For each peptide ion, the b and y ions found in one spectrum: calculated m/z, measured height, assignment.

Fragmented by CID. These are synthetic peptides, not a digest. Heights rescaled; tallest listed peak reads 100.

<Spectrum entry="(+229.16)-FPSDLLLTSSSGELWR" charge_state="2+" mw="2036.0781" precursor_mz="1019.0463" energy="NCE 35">
<mz>361.198 377.239 474.282 561.323 603.325 660.346 676.350 747.378 789.434 830.931 834.410 902.518 921.442 1022.490 1116.650 1135.574 1203.682 1248.658 1290.714 1361.742 1377.746 1434.768 1476.769 1563.810 1660.854 1676.894 1862.974</mz>
<intensity>2 50 12 4 1 4 100 8 20 3 17 40 20 3 8 28 5 17 2 73 2 1 4 12 77 4 4</intensity>
<annotation>"y2" "b1" "y3" "b3" "y4" "y5" "b4" "y6" "b5" "y15^2+" "y7" "b6" "y8" "y9" "b8" "y10" "b9" "y11" "b10" "y12" "b11" "b12" "y13" "b13" "y15" "b14" "b15"</annotation>
</Spectrum>

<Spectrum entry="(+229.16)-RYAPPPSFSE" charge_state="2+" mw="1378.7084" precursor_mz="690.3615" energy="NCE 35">
<mz>235.092 382.161 386.271 407.742 456.269 469.193 499.785 549.335 566.246 573.319 616.835 620.372 663.298 717.424 760.351 814.477 831.388 998.562 1145.630 1232.662</mz>
<intensity>7 3 12 31 22 4 52 14 16 64 83 82 52 15 100 9 7 18 13 1</intensity>
<annotation>"y2" "y3" "b1" "b5^2+" "b6^2+" "y4" "b7^2+" "b2" "y5" "b8^2+" "b9^2+" "b3" "y6" "b4" "y7" "b5" "y8" "b7" "b8" "b9"</annotation>
</Spectrum>

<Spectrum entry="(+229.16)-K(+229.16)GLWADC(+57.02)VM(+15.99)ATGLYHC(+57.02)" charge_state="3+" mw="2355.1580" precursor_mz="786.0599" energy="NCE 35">
<mz>294.218 316.107 322.728 379.270 472.310 479.171 507.829 534.236 565.342 587.428 592.255 614.251 644.450 645.357 649.276 671.765 694.892 707.283 750.324 757.534 768.409 800.323 803.928 821.361 854.452 882.963 885.376 939.505 943.613 968.396 1014.650 1021.036 1067.465 1089.566 1129.677 1227.495 1289.708 1342.522 1388.776 1413.560</mz>
<intensity>3 28 2 8 19 17 12 2 81 12 5 5 3 47 33 8 48 5 36 17 44 5 16 12 27 73 6 98 8 14 6 100 9 20 14 11 2 5 5 6</intensity>
<annotation>"b1^2+" "y2" "b2^2+" "b3^2+" "b4^2+" "y3" "b5^2+" "y9^2+" "b6^2+" "b1" "y4" "y10^2+" "b2" "b7^2+" "y5" "y11^2+" "b8^2+" "y12^2+" "y6" "b3" "b9^2+" "y13^2+" "b10^2+" "y7" "b11^2+" "b12^2+" "y15^2+" "b13^2+" "b4" "y8" "b5" "b14^2+" "y9" "b15^2+" "b6" "y10" "b7" "y11" "b8" "y12"</annotation>
</Spectrum>

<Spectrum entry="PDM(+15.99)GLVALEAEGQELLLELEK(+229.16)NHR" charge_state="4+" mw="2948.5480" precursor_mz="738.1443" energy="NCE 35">
<mz>312.178 360.122 385.554 392.243 417.144 426.221 456.764 498.638 513.306 530.228 541.652 577.828 584.339 603.346 629.296 634.370 646.360 670.039 690.912 700.333 713.053 747.454 750.748 774.427 783.479 807.450 811.975 813.417 845.144 864.152 876.004 904.515 913.163 925.819 942.460 951.506 969.036 1004.555 1013.497 1025.605 1069.076 1125.618 1142.540 1161.137 1199.561 1319.696 1327.620 1456.662</mz>
<intensity>2 3 3 4 2 4 4 2 14 12 2 11 6 9 23 23 11 28 20 31 15 28 7 16 4 12 25 26 6 9 20 100 7 5 17 14 47 44 8 2 27 5 4 3 1 1 1 2</intensity>
<annotation>"y2" "b3" "y7^3+" "y4^2+" "b4" "y3" "y5^2+" "y10^3+" "y6^2+" "b5" "y11^3+" "y7^2+" "y12^3+" "y13^3+" "b6" "y8^2+" "y14^3+" "y15^3+" "y9^2+" "b7" "y16^3+" "y10^2+" "y17^3+" "y18^3+" "y4" "y19^3+" "y11^2+" "b8" "y20^3+" "y21^3+" "y12^2+" "y13^2+" "y22^3+" "b23^3+" "b9" "y23^3+" "y14^2+" "y15^2+" "b10" "y6" "y16^2+" "y17^2+" "b11" "y18^2+" "b12" "b22^2+" "b13" "b14"</annotation>
</Spectrum>

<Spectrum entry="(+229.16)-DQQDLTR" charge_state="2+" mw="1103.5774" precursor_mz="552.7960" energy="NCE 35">
<mz>175.119 276.167 345.197 389.251 473.256 504.278 601.314 632.336 716.341 760.395 829.425 930.473</mz>
<intensity>8 2 27 64 10 4 7 2 100 17 16 13</intensity>
<annotation>"y1" "y2" "b1" "y3" "b2" "y4" "b3" "y5" "b4" "y6" "b5" "b6"</annotation>
</Spectrum>

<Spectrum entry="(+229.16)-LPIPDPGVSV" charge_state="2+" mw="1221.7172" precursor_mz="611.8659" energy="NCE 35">
<mz>205.118 343.254 440.307 458.261 553.391 670.341 765.471 880.477 919.545 1018.613</mz>
<intensity>12 5 1 42 100 47 51 4 11 44</intensity>
<annotation>"y2" "b1" "b2" "y5" "b3" "y7" "b5" "y9" "b7" "b8"</annotation>
</Spectrum>

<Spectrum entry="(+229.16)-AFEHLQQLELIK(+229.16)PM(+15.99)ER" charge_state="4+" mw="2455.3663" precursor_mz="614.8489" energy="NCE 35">
<mz>301.207 357.692 414.234 448.276 453.257 478.264 501.292 509.799 542.293 543.978 548.250 566.341 577.318 581.673 598.835 627.359 630.863 637.049 663.356 687.405 714.377 719.898 751.434 761.425 815.463 827.461 872.005 955.069 955.520</mz>
<intensity>1 18 6 1 2 11 2 2 11 1 4 5 11 2 100 2 8 6 4 12 10 8 8 2 12 3 2 1 1</intensity>
<annotation>"b1" "b4^2+" "b5^2+" "b2" "y5^2+" "b6^2+" "y10^3+" "y6^2+" "b7^2+" "y11^3+" "y4" "y7^2+" "b3" "y12^3+" "b8^2+" "y13^3+" "y8^2+" "b12^3+" "b9^2+" "y9^2+" "b4" "b10^2+" "y10^2+" "b15^3+" "y11^2+" "b5" "y12^2+" "b12^2+" "b6"</annotation>
</Spectrum>

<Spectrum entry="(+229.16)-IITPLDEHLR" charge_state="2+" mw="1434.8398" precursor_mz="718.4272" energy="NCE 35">
<mz>288.203 343.254 425.262 456.338 490.762 554.305 557.386 574.829 631.371 654.439 669.331 767.523 782.416 879.468 882.550 980.516 1011.592 1093.600 1148.651 1261.735</mz>
<intensity>3 33 23 22 1 100 34 17 9 2 4 3 1 31 88 29 26 54 6 7</intensity>
<annotation>"y2" "b1" "y3" "b2" "y8^2+" "y4" "b3" "b8^2+" "b9^2+" "b4" "y5" "b5" "y6" "y7" "b6" "y8" "b7" "y9" "b8" "b9"</annotation>
</Spectrum>

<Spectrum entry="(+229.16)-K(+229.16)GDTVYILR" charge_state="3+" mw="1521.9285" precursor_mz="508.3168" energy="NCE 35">
<mz>175.119 294.218 322.728 332.213 380.242 430.766 480.300 561.832 564.350 618.374 663.419 674.916 764.466 936.515</mz>
<intensity>8 2 1 7 100 5 16 38 4 57 3 19 33 2</intensity>
<annotation>"y1" "b1^2+" "b2^2+" "y5^2+" "b3^2+" "b4^2+" "b5^2+" "b6^2+" "y4" "b7^2+" "y5" "b8^2+" "y6" "y8"</annotation>
</Spectrum>

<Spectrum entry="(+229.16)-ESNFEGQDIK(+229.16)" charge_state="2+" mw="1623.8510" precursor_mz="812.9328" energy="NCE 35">
<mz>359.213 376.276 446.245 489.360 560.288 604.387 633.830 707.356 732.445 789.467 836.399 893.420 918.509 1021.479 1065.578 1136.506 1179.621 1249.590 1266.653</mz>
<intensity>12 28 4 98 13 9 1 17 4 37 27 6 11 9 9 100 6 15 14</intensity>
<annotation>"b1" "y1" "b2" "y2" "b3" "y3" "y9^2+" "b4" "y4" "y5" "b5" "b6" "y6" "b7" "y7" "b8" "y8" "b9" "y9"</annotation>
</Spectrum>

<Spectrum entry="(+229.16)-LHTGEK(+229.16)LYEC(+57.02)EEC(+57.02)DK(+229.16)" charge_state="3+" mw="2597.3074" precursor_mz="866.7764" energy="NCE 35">
<mz>343.254 376.276 384.216 390.692 455.213 480.313 491.303 535.228 562.845 581.361 599.750 619.387 638.382 651.333 681.281 700.919 737.823 765.440 767.425 780.376 845.455 909.419 916.452 974.498 980.973 1009.484 1054.513 1060.008 1069.449 1112.027 1124.683 1128.537 1198.492 1237.767 1361.555 1400.830 1474.639 1529.873</mz>
<intensity>16 50 2 2 2 7 7 4 11 7 3 21 3 16 4 22 2 56 25 25 26 24 24 30 4 27 5 37 27 100 4 57 16 4 11 3 5 3</intensity>
<annotation>"b1" "y1" "b5^2+" "y4^2+" "y5^2+" "b2" "y2" "y6^2+" "b6^2+" "b3" "y7^2+" "b7^2+" "b4" "y3" "y8^2+" "b8^2+" "y9^2+" "b9^2+" "b5" "y4" "b10^2+" "y5" "y10^2+" "b12^2+" "y11^2+" "y12^2+" "b13^2+" "y13^2+" "y6" "b14^2+" "b6" "y14^2+" "y7" "b7" "y8" "b8" "y9" "b9"</annotation>
</Spectrum>

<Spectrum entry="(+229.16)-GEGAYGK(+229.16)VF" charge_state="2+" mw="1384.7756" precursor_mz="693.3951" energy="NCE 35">
<mz>287.192 416.234 457.271 473.256 485.782 544.293 561.321 610.856 622.413 707.356 764.378 842.497 913.534 970.556 1099.599</mz>
<intensity>6 23 1 9 1 21 100 93 7 12 5 23 7 36 7</intensity>
<annotation>"b1" "b2" "y6^2+" "b3" "y7^2+" "b4" "b7^2+" "b8^2+" "y3" "b5" "b6" "y5" "y6" "y7" "y8"</annotation>
</Spectrum>